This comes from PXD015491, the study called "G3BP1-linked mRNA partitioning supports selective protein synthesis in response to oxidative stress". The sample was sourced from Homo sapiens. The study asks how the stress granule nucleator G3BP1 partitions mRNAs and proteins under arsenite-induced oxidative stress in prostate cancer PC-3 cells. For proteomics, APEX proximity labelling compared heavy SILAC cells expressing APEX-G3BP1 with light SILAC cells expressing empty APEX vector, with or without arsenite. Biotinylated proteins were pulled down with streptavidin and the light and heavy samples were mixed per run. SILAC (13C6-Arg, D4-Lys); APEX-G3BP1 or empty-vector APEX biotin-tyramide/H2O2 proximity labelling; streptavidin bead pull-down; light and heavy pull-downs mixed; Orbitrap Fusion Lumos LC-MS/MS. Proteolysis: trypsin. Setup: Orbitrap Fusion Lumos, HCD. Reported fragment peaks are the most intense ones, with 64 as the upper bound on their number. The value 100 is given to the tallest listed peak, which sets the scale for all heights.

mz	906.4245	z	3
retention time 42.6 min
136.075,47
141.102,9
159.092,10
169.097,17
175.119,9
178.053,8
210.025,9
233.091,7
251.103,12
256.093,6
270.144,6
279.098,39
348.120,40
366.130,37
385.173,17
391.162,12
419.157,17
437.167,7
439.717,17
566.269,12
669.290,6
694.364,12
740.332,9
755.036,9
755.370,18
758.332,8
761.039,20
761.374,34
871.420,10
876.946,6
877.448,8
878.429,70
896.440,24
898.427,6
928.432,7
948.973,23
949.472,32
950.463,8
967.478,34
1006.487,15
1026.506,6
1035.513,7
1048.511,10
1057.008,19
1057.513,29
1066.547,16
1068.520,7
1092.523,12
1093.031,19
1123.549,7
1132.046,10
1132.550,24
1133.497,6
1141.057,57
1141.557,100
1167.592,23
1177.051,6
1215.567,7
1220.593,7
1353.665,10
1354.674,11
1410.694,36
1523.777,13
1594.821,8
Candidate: YDSAPATDGSGTALGWTVAW[Oxidation]KNNYR
Confidence in the match: fairly high, 90%
Mods: oxidation on W20; Elemental formula: C120H173N33O40; Intensity explained: 72%; Cleavages seen: 19 of 24; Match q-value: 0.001; Species: Streptomyces avidinii; Precursor neutral mass: 2716.252 Da; Residues the ladder does not order: Y1-D2, G9-S10, G11-T12, N22-Y24
Assigned peaks:
mz,ion
1141.557,y21²⁺ M+1
1141.057,y21²⁺
136.075,Imm-Y
348.120,b3-H2O
279.098,b2
366.130,b3
1410.694,y11
967.478,y7
949.472,y17²⁺ M+1
1057.513,y19²⁺ M+1
1132.550,y21-NH3²⁺
896.440,y6
1167.592,y9
948.973,y17²⁺
1093.031,y20²⁺ M+1
1057.008,y19²⁺
385.173,internal-PATD
169.097,internal-AP
419.157,b4-H2O
1066.547,y8
1006.487,y18²⁺
1523.777,y12
566.269,y4
251.103,a2
1092.523,y20²⁺
694.364,y5
1354.674,y10 M+1
1353.665,y10
1132.046,y21-H2O²⁺
159.092,Imm-W
141.102,internal-AP-CO
175.119,y1
877.448,y15²⁺ M+1
1594.821,y13
437.167,b4
270.144,internal-PAT
876.946,y15²⁺